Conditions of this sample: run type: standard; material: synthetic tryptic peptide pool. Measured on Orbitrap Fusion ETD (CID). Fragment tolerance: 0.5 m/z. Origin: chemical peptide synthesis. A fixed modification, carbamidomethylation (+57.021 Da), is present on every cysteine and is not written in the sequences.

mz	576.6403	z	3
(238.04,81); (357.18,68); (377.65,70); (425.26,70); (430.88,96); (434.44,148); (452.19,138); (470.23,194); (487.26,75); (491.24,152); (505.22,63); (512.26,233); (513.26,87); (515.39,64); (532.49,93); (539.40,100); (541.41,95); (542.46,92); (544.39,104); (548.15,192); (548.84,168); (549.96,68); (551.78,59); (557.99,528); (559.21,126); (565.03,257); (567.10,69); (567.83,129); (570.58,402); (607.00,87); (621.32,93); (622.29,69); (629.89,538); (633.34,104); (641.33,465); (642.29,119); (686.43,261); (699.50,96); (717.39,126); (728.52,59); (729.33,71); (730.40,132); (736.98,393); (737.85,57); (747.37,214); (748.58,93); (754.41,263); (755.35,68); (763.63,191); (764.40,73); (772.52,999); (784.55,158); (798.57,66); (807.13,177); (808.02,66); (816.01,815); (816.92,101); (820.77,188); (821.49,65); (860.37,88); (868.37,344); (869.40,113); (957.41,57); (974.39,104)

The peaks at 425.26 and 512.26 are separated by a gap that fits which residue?
The observed gap, 87.00, agrees with the residue mass of serine (S), 87.03.

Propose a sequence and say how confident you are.
PSATIYNINIESHLR 99%

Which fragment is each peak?
772.52 [y13(2+)], 816.01 [y14(2+)], 629.89 [y10(2+)], 641.33 [y5], 570.58 [p-H2O(3+)], 736.98 [y12(2+)], 868.37 [y7], 754.41 [y6], 686.43 [y11(2+)], 512.26 [y4], 747.37 [b7], 470.23 [b5], 548.15 [y9(2+)], 491.24 [y8(2+)], 452.19 [b5-H2O], 642.29 [y5 13C], 869.40 [y7 13C], 633.34 [b6], 544.39 [b10(2+) or y14(3+)], 974.39 [b9], 539.40 [y9-H2O(2+)], 430.88 [b8(2+)], 860.37 [b8], 513.26 [y4 13C], 729.33 [b7-H2O], 425.26 [y3], 377.65 [y6(2+)], 755.35 [y6 13C], 357.18 [b4], 957.41 [b9-NH3]

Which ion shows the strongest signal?
At m/z 772.52: y13(2+), corresponding to the last 13 residues (ATIYNINIESHLR), charge 2+.

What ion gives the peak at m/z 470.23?
The peak at m/z 470.23 is assigned to b5, which represents the first 5 residues (PSATI), charge 1+.

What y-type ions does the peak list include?
y3, y4, y5, y6, y7, y8, y9, y10, y11, y12, y13 and y14.

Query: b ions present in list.
b4, b5, b6, b7, b8 and b9.